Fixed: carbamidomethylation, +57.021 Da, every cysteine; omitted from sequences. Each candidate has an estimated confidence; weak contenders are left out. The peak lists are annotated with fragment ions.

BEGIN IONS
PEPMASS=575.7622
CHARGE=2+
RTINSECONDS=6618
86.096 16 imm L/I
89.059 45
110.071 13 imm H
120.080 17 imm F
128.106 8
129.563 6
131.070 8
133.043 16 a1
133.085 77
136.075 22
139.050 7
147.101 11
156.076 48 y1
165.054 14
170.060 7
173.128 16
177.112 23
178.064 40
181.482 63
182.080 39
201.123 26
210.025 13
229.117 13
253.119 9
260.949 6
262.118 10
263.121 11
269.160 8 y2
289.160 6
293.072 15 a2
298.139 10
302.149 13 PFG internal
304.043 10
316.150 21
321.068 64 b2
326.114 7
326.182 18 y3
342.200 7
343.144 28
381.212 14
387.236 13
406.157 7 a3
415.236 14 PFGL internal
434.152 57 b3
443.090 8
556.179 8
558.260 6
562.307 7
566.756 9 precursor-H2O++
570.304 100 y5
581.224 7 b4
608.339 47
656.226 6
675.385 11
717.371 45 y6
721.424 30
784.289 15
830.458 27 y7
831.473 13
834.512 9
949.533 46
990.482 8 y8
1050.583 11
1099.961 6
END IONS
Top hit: CCLFPFGLH
Posterior probability: 0.99
Elemental formula: C53H75N13O12S2; Error: -0.1 ppm; Share of listed intensity explained: 38%; Backbone bonds with an ion: 7 of 8; From protein: Leucine--tRNA ligase, cytoplasmic (LARS1, Q9P2J5); Observed mass: 1149.510 Da; Cleavage: one end was not made by the enzyme; Order not shown by the fragments: P5-F6

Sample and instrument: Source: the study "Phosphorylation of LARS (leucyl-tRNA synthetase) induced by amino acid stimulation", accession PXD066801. Species sampled: Homo sapiens. Experimental condition: strain: HEK293T; material: cells; genotype: overexpression of FLAG-tagged LARS; extract: anti-FLAG affinity purification, in-gel digest of LARS band. Proteolysis was carried out with trypsin. The measurements were made on Orbitrap Eclipse.